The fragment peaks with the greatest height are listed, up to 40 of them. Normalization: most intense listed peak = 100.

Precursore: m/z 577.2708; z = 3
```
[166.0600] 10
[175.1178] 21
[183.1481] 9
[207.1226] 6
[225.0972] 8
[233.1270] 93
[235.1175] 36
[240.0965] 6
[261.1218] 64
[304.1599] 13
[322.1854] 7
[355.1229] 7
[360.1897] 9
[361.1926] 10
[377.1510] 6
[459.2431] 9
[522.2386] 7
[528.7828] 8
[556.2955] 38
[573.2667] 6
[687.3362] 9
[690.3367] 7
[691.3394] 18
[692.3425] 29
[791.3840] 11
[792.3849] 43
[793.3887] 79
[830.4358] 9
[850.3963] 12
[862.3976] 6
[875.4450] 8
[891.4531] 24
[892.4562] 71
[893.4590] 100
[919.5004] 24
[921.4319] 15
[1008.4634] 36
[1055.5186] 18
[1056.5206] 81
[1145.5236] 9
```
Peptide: [Acetyl]-SQDVLHSAYMPHFR (90%)
Monoisotopic mass: 1728.8042 Da; Cleavages seen: 9 of 13; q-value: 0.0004; Species: Flavobacterium johnsoniae; Observed mass: 1728.791 Da; Stretches of unproven order: S1-L5
Peak annotations: 175.12 y1 | 322.19 y2 | 459.24 y3 | 556.30 y4 | 687.34 y5 | 850.40 y6 | 921.43 y7 | 1008.46 y8 | 1145.52 y9 | 573.27 y9^2 | 522.24 b9^2 | 240.10 b2-H2O | 355.12 b3-H2O | 862.40 b8-H2O

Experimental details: The analysed material came from Flavobacterium johnsoniae UW101. Recorded for this sample: strain: UW101; material: soluble fraction; extract: SDS-PAGE gel bands, trypsin digest. The enzyme used for digestion was trypsin. The experiment used Orbitrap Fusion Lumos as its mass spectrometer.